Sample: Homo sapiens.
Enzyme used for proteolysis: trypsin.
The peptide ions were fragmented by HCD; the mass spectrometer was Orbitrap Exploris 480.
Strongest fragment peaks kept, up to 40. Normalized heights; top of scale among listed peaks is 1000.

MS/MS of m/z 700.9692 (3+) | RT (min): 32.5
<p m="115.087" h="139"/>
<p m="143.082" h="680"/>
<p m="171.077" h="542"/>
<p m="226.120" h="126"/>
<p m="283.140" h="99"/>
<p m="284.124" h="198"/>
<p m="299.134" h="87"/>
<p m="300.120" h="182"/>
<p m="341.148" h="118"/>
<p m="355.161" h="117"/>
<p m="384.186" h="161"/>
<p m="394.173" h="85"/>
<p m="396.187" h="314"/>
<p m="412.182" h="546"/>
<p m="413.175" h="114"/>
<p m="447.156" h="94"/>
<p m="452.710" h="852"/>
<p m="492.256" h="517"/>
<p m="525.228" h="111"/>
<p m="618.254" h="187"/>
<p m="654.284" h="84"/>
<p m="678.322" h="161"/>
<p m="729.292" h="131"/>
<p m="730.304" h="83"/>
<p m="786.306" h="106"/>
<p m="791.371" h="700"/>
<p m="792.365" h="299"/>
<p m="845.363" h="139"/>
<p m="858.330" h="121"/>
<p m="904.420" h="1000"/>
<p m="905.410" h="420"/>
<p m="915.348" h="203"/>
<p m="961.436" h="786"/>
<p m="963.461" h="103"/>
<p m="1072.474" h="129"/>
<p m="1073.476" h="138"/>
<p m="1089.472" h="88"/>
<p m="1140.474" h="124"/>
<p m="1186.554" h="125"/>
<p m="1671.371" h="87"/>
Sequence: GP[Oxidation]P[Oxidation]GAP[Oxidation]GEM[Oxidation]GPQGP[Oxidation]P[Oxidation]GEP[Oxidation]GFR (0.75)
Peak labels: [(143.082, "a2"), (171.077, "b2"), (226.120, "internal PQ"), (283.140, "internal GPQ"), (284.124, "b3"), (299.134, "internal QGP[Oxidation]"), (300.120, "internal P[Oxidation]GE"), (341.148, "b4"), (355.161, "internal P[Oxidation]P[Oxidation]GA"), (384.186, "a5"), (394.173, "b5-18"), (396.187, "y7^2"), (412.182, "b5"), (447.156, "internal P[Oxidation]GEM[Oxidation]"), (452.710, "y8^2"), (492.256, "y4"), (525.228, "b6"), (678.322, "y6"), (791.371, "y7"), (845.363, "y16^2"), (858.330, "b9"), (904.420, "y8"), (915.348, "b10"), (961.436, "y9"), (1072.474, "y10-17"), (1073.476, "y10-17 13C"), (1140.474, "b12"), (1186.554, "y11")]